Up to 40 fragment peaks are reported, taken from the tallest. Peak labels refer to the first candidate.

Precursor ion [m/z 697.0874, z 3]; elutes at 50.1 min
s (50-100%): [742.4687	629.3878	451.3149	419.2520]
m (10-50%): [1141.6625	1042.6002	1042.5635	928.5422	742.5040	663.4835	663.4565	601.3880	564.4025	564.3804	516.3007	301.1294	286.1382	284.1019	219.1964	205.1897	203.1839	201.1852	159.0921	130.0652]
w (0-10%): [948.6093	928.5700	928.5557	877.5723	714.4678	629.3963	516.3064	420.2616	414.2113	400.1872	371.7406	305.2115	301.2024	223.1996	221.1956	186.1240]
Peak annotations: y(1) +K(+304.21) (451.31), y(2) +I (564.40), y(3) +V (663.48), y(5) +DV (877.57), y(6) +A (948.61), b(1) +(+304.21)-N (419.25), b(2) +P (516.31), b(3) +I (629.40), b(4) +L (742.47), b(5) +W (928.56), b(6) +N (1042.60), b(7) +V (1141.66), a(3) (601.39), VAD internal (286.14), WN internal (301.13), LWN internal (414.21), imm(W) (159.09), whole tag (305.21)
Candidates, best first:
- (+304.21)-NPILWNVADVVIK(+304.21), confident, 99%
Chemical formula: C84[13C]14H161N23[15N]2O24
Theoretical neutral mass: 2088.2557 Da
Share of listed intensity explained: 60%
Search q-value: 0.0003
Protein: Dolichyl-diphosphooligosaccharide--protein glycosyltransferase subunit 2 (RPN2, A0ABI8AH34)
Location: 534-546
Species: Felis catus
Residues the ladder does not order: D9-V10

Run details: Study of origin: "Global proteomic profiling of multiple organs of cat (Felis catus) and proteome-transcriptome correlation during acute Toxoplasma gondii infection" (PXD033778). Species: Felis catus. Recorded for this sample: time: 7 days post-infection. The proteins underwent trypsin digestion. Instrument: TripleTOF 5600.